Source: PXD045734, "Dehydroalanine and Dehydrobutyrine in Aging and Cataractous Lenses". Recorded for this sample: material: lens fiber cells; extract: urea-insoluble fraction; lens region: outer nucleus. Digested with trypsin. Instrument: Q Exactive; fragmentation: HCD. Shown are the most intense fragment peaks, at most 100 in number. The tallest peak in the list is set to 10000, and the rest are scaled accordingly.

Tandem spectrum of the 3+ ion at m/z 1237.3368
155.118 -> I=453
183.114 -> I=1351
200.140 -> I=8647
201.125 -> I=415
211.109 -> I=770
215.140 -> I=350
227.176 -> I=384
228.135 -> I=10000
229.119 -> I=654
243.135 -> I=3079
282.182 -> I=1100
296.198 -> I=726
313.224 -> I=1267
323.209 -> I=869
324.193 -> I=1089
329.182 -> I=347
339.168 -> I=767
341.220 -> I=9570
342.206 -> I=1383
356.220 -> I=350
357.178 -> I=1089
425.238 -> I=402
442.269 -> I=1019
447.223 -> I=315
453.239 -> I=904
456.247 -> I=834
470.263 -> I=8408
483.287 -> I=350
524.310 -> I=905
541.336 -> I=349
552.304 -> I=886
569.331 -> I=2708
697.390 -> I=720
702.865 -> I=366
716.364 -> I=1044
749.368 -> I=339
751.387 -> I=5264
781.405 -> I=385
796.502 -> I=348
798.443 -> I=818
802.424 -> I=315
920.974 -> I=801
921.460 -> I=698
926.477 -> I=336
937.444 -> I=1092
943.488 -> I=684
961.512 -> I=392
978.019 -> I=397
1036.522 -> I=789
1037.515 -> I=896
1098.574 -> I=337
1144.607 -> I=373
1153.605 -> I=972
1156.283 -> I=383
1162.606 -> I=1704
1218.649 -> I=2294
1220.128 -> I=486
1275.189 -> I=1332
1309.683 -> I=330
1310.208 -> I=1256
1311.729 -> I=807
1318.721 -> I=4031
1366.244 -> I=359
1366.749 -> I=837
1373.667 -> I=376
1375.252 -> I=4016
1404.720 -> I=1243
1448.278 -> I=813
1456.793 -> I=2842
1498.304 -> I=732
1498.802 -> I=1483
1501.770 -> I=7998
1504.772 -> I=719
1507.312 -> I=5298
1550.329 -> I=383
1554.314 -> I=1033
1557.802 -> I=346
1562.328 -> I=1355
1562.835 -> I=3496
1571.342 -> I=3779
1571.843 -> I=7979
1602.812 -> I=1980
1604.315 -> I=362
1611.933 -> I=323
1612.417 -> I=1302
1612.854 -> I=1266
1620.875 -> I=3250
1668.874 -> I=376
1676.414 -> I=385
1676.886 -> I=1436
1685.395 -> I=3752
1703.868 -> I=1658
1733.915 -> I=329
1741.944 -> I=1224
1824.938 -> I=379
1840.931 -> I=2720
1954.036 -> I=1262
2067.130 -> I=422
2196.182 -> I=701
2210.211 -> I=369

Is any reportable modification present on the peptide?
Negative.

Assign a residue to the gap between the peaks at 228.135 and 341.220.
The separation is 113.085, consistent with leucine or isoleucine (L/I) at residue mass 113.084.

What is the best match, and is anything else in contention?
NLLEVQTYISILQQIIHTTPPASIVTSGMREEK
Conf.: secure

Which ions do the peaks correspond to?
749.368,y6
937.444,y8
1036.522,y9
1404.720,y13
702.865,y13^2+
1501.770,y14
751.387,y14^2+
1602.812,y15
1703.868,y16
1840.931,y17
920.974,y17^2+
1954.036,y18
1218.649,y22^2+
1275.189,y23^2+
1318.721,y24^2+
1375.252,y25^2+
1456.793,y26^2+
1507.312,y27^2+
1571.342,y28^2+
1620.875,y29^2+
1685.395,y30^2+
1741.944,y31^2+
228.135,b2
341.220,b3
470.263,b4
569.331,b5
697.390,b6
798.443,b7
961.512,b8
1153.605,y21-NH3^2+
1310.208,y24-NH3^2+
1366.244,y25-H2O^2+
1366.749,y25-NH3^2+
1448.278,y26-NH3^2+
1498.304,y27-H2O^2+
1562.328,y28-H2O^2+
1562.835,y28-NH3^2+
1676.414,y30-H2O^2+
1676.886,y30-NH3^2+
211.109,b2-NH3
323.209,b3-H2O
324.193,b3-NH3
453.239,b4-NH3
552.304,b5-NH3
781.405,b7-NH3
943.488,b8-H2O
1144.607,b10-NH3
1498.802,b13-NH3
200.140,a2
313.224,a3
442.269,a4
541.336,a5
183.114,internal IS-H2O
201.125,internal IS
215.140,internal LE-CO
227.176,internal LL
229.119,internal EV
243.135,internal LE
329.182,internal VQT
339.168,internal EVQ-H2O
342.206,internal LEV
356.220,internal LLE
357.178,internal EVQ
1571.843,y28^2+ iso1